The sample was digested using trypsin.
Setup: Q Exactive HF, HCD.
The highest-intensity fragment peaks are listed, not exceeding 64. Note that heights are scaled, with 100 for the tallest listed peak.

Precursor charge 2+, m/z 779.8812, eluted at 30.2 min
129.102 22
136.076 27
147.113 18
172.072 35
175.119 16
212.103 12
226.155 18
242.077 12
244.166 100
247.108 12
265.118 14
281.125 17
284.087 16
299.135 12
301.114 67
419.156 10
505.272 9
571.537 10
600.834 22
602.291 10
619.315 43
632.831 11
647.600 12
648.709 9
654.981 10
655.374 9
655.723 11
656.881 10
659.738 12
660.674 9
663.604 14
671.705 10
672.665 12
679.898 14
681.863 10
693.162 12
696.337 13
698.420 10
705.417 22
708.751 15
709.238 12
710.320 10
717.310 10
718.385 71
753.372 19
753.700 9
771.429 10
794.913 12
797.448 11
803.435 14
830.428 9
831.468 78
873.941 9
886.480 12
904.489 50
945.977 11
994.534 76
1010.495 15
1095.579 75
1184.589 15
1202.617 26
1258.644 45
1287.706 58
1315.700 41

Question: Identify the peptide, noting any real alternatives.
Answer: NGEYTYIVNTTAGR
Match confidence: very high, 99%

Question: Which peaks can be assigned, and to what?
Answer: y(8) (831.468), y(9) (994.534), y(10) (1095.579), y(7) (718.385), b(3) (301.114), y(11) (1258.644), y(6) (619.315), b(2) (172.072), imm(Y) (136.076), b(3)-NH3 (284.087), y(1) (175.119), y(6)-NH3 (602.291), y(5) (505.272)

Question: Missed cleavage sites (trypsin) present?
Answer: None.

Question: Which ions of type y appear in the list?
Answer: y1, y5, y6, y7, y8, y9, y10 and y11.

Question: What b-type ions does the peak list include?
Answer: b2 and b3.

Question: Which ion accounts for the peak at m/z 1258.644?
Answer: m/z 1258.644 corresponds to y(11), i.e. the last 11 residues (YTYIVNTTAGR), charge 1+.